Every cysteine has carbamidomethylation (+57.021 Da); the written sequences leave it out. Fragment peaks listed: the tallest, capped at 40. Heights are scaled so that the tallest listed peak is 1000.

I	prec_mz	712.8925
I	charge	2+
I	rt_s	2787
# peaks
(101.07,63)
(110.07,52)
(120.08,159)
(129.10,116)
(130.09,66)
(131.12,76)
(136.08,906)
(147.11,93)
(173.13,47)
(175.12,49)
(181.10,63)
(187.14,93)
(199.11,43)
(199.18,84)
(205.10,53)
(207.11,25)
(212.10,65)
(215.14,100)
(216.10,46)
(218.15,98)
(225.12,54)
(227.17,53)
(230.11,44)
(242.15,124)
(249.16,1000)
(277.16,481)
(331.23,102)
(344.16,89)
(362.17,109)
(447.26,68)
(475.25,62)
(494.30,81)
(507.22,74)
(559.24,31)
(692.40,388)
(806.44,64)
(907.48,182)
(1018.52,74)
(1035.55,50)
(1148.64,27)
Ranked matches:
* YLLQTNPTYLAK: secure
PTMs: none
Molecular formula: C67H105N15O19
Share of listed intensity explained: 84%
Backbone bonds with an ion: 9 of 11
Protein match: Ras GTPase-activating-like protein IQGAP1 (Iqgap1, Q9JKF1)
Position in protein: 977-988
Species: Mus musculus
Measured neutral mass: 1423.770 Da
Specificity: one end was not made by the enzyme
Marked peaks: imm. Q (101.07) | y1-H2O (129.10) | y1-NH3 (130.09) | imm. Y (136.08) | y1 (147.11) | internal-PT-H2O (181.10) | internal-PT (199.11) | internal-LL-CO (199.18) | internal-NP (212.10) | internal-TN (216.10) | y2 (218.15) | internal-LL (227.17) | internal-QT (230.11) | internal-LQ (242.15) | a2 (249.16) | b2 (277.16) | y3 (331.23) | internal-PTY-H2O (344.16) | internal-PTY (362.17) | internal-PTYL (475.25) | y4 (494.30) | y6 (692.40) | y7 (806.44) | y8 (907.48) | y9-NH3 (1018.52) | y9 (1035.55) | y10 (1148.64)

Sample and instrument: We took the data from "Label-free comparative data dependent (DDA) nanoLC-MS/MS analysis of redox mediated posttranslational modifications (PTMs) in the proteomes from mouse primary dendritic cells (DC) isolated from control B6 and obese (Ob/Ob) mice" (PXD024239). The sample was sourced from Mus musculus. Digestion of the proteins employed trypsin. Instrument = Q Exactive HF.